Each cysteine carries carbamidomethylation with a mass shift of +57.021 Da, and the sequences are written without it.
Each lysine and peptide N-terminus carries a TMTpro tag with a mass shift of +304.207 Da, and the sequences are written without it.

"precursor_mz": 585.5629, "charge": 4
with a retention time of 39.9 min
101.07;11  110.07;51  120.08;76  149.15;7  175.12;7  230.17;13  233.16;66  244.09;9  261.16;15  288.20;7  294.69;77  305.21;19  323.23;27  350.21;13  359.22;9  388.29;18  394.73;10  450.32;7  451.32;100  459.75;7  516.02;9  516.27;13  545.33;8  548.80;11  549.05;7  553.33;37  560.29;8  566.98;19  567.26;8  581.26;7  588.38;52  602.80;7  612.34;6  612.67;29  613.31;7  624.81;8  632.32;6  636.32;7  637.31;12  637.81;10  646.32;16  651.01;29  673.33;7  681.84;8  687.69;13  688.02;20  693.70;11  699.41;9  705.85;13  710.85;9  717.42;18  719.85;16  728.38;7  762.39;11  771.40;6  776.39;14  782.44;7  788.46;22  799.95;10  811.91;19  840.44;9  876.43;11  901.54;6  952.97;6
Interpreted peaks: 451.32 [y1] | 588.38 [y2] | 294.69 [y2^2] | 717.42 [y3] | 359.22 [y3^2] | 788.46 [y4] | 394.73 [y4^2] | 901.54 [y5] | 350.21 [y6^3] | 602.80 [b8^2] | 646.32 [b9^2] | 719.85 [b10^2] | 776.39 [b11^2] | 811.91 [b12^2] | 876.43 [b13^2] | 699.41 [y3-18] | 637.31 [b9-18^2] | 637.81 [b9-17^2] | 710.85 [b10-18^2] | 233.16 [internal-FL-28] | 244.09 [internal-QD] | 261.16 [internal-FL] | 101.07 [immonium Q] | 110.07 [immonium H] | 120.08 [immonium F] | 305.21 [tag ion]
Putative peptide: FLQDHGSDSFLAEHK
Confidence: 99%
Lower-ranked matches: -
Formula: C93[13C]14H161N23[15N]4O31 | Precursor mass error: +0.9 ppm | Share of listed intensity explained: 61% | Cleavages seen: 7 of 14 | Organism: Mus musculus | Observed mass: 2338.222 Da

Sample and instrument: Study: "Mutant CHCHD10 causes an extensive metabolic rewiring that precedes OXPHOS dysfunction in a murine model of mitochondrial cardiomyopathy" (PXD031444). The sample was prepared from Mus musculus. Digestion of the proteins employed trypsin. Setup: Orbitrap Fusion Lumos, HCD.